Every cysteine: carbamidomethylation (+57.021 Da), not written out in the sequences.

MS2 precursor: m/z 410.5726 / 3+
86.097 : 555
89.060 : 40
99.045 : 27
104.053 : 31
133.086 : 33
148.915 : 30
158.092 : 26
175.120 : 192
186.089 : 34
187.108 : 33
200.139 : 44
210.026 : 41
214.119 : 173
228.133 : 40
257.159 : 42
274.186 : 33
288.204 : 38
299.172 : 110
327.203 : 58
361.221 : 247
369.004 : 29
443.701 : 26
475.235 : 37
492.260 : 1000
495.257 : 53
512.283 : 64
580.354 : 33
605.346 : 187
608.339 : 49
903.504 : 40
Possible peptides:
#1 VNIGQIIMSVR: firm, 99%
Cleavages seen: 8 of 10; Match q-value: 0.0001; Protein: Uncharacterized protein (BJF96_g7221, A0A2J8BXG0); Protein positions: 129-139
Labelled peaks: 492.260 is y4; 86.097 is imm L/I; 361.221 is y3; 175.120 is y1; 605.346 is y5; 214.119 is b2; 299.172 is internal-IGQ; 512.283 is b5; 327.203 is b3; 495.257 is b5-NH3; 608.339 is b6-NH3; 200.139 is internal-NI-CO; 257.159 is y2-NH3; 903.504 is y8; 228.133 is internal-NI; 475.235 is y4-NH3; 186.089 is internal-GQ; 187.108 is internal-SV; 274.186 is y2; 104.053 is imm M; 158.092 is y1-NH3

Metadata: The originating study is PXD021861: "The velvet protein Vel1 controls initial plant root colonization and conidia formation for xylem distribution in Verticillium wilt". Organism(s): Verticillium dahliae JR2. Experimental condition: strain: JR2; material: mycelium; medium: potato dextrose medium; time: 72 h growth; extract: GFP-Trap affinity pull-down. Digest: trypsin. Instrument: Q Exactive HF. Fragments with a clear isotope pattern were recalculated as singly charged ions.